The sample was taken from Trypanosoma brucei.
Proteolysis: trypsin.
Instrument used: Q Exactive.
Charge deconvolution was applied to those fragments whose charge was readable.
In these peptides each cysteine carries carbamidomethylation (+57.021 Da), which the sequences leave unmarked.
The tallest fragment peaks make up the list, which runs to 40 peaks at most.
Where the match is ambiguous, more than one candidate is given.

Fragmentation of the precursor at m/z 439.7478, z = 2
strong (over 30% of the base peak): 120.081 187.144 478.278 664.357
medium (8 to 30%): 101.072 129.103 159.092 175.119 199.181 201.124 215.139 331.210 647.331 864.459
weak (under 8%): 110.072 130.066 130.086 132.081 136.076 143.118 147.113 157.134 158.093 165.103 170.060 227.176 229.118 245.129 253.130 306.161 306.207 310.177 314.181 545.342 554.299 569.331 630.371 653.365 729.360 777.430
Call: TLWFGVR, probability 0.99
Modified residues: none | Formula: C43H63N11O9 | Calculated monoisotopic mass: 877.4810 Da | Mass error: +0.0 ppm | Explained intensity: 69% | Taxon: Trypanosoma brucei
Peak identities:
- 120.08: immonium F
- 158.09: y1-NH3
- 159.09: immonium W
- 175.12: y1
- 187.14: a2
- 215.14: b2
- 314.18: y3-NH3
- 331.21: y3
- 478.28: y4
- 647.33: y5-NH3
- 664.36: y5